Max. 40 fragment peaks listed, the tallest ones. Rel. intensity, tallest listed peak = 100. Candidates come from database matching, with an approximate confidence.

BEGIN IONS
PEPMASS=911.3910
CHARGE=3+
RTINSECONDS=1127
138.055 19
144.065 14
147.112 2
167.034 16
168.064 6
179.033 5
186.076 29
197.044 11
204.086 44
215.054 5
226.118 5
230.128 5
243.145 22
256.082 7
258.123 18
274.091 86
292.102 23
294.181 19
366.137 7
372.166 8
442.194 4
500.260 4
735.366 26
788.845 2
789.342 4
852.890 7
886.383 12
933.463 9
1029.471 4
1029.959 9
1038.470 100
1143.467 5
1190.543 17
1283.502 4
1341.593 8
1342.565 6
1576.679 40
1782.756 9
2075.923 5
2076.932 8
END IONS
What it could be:
1) AWNKPC(cam)EPC(cam)PTPGTADFK with O-linked sugar of composition HexNAc1Hex1NeuAc1 (+656.228 Da); the site is not settled - probable, 90%
Assignments: 138.055 is oxonium HexNAc fragment, 144.065 is oxonium HexNAc fragment, 147.112 is y1, 168.064 is oxonium HexNAc-2H2O, 186.076 is oxonium HexNAc-H2O, 204.086 is oxonium HexNAc, 230.128 is a2, 243.145 is internal NK, 258.123 is b2, 274.091 is oxonium NeuAc-H2O, 292.102 is oxonium NeuAc, 294.181 is y2, 366.137 is oxonium HexHexNAc, 372.166 is b3, 442.194 is internal PGTAD, 500.260 is b4, 735.366 is y7, 788.845 is y14(2+), 789.342 is y14(2+) 13C, 852.890 is y15(2+), 886.383 is b7, 933.463 is y9, 1038.470 is Y0(2+), 1143.467 is b9, 1190.543 is y11, 1576.679 is y14, 1782.756 is b16, 2075.923 is Y0, 2076.932 is Y0 13C

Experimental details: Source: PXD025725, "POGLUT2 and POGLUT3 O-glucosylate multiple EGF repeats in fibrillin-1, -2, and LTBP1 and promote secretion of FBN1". This one is from Homo sapiens. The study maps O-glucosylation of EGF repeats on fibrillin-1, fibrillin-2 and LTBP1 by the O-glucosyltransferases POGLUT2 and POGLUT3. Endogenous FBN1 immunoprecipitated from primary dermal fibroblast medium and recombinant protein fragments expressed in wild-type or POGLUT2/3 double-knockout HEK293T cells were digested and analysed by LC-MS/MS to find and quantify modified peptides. Conditions of this sample: strain: HEK293T; material: recombinant protein purified from conditioned medium; genotype: wild type; protein: FBN2 C-terminal fragment. Proteins were digested with trypsin. Instrument used: Q Exactive. Fragmentation used: HCD.